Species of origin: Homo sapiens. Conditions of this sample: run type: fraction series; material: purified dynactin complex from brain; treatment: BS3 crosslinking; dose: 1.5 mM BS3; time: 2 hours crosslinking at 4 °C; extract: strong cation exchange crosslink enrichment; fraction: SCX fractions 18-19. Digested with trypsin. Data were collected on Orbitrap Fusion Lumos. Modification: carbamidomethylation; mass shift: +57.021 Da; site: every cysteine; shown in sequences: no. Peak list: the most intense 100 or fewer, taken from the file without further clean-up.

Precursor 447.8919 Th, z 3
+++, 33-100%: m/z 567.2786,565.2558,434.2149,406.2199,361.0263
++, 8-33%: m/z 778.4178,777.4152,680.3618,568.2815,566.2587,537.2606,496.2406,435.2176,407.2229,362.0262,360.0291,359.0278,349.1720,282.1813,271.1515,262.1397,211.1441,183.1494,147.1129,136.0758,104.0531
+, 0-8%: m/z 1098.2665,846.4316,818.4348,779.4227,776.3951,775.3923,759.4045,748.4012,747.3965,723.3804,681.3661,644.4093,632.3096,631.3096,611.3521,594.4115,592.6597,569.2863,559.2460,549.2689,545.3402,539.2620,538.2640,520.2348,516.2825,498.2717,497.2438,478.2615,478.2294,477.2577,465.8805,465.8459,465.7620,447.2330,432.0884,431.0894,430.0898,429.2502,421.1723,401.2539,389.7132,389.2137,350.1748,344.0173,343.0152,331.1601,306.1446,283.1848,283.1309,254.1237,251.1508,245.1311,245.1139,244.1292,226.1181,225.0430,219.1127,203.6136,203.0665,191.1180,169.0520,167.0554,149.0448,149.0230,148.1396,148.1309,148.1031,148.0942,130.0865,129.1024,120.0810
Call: RNYMPLAFSDK, 99%
Mods: none; Molecular formula: C60H92N16O17S; Calculated monoisotopic mass: 1340.6547 Da; Precursor mass error: -0.6 ppm; Matched intensity: 80%; Backbone bonds with an ion: 9 of 10; Measured neutral mass: 1340.654 Da
Ions assigned:
mz,ion
434.2149,b3
565.2558,b4
406.2199,a3
567.2786,y5
349.1720,y3
537.2606,a4
777.4152,y7
496.2406,y4
566.2587,b4 iso1
104.0531,immonium M
435.2176,b3 iso1
680.3618,y6
262.1397,y2
183.1494,int(PL-28)
271.1515,b2
568.2815,y5 iso1
282.1813,int(PLA)
136.0758,immonium Y
147.1129,y1
211.1441,int(PL)
778.4178,y7 iso1
407.2229,a3 iso1
219.1127,int(AF)
538.2640,a4 iso1
191.1180,int(AF-28)
120.0810,immonium F
775.3923,b6
129.1024,y1-18
389.2137,y7^2
681.3661,y6 iso1
497.2438,y4 iso1
747.3965,a6
283.1309,b4^2
130.0865,y1-17
331.1601,y3-18
350.1748,y3 iso1
421.1723,int(AFSD)
429.2502,int(PLAF)
776.3951,b6 iso1
389.7132,y7^2 iso1
244.1292,y2-18
846.4316,b7
254.1237,b2-17
748.4012,a6 iso1
631.3096,int(PLAFSD)
478.2294,y4-18
306.1446,int(AFS)
779.4227,y7 iso2
516.2825,int(PLAFS)
203.0665,int(SD)
283.1848,int(PLA) iso1
549.2689,y5-18
245.1139,y2-17
759.4045,y7-18
632.3096,int(PLAFSD) iso1
569.2863,y5 iso2
818.4348,a7